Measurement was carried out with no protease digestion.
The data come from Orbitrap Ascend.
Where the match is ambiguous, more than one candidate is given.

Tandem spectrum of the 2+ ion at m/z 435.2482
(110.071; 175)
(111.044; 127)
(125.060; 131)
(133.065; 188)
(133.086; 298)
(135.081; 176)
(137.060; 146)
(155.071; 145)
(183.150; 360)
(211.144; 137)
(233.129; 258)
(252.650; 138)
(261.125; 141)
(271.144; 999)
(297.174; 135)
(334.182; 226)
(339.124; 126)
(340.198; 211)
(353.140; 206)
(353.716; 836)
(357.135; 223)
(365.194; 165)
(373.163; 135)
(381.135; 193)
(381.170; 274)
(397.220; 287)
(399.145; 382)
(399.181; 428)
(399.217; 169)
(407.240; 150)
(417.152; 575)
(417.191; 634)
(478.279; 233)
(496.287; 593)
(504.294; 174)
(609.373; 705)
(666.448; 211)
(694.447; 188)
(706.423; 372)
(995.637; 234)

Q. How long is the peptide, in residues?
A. It contains 8 residues.

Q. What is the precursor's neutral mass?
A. Applying (m/z − 1.00728) × 2 yields 868.482 Da.

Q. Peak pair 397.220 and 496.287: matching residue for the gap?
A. The residue matching the gap of 99.067 is valine (V), residue mass 99.068.

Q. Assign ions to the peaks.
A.
mz,ion
110.071,Imm-H
233.129,a2
261.125,b2
334.182,b6^2
340.198,y3
353.716,y7^2
365.194,internal-VGHA
397.220,y4
407.240,internal-LVGH
496.287,y5
504.294,internal-PLVGH
609.373,y6
706.423,y7

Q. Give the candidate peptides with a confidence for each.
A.
* YPLVGHAL	confident, 99%

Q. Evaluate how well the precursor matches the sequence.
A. The calculated m/z equals 435.2476; accordingly, the error equals +1.3 ppm.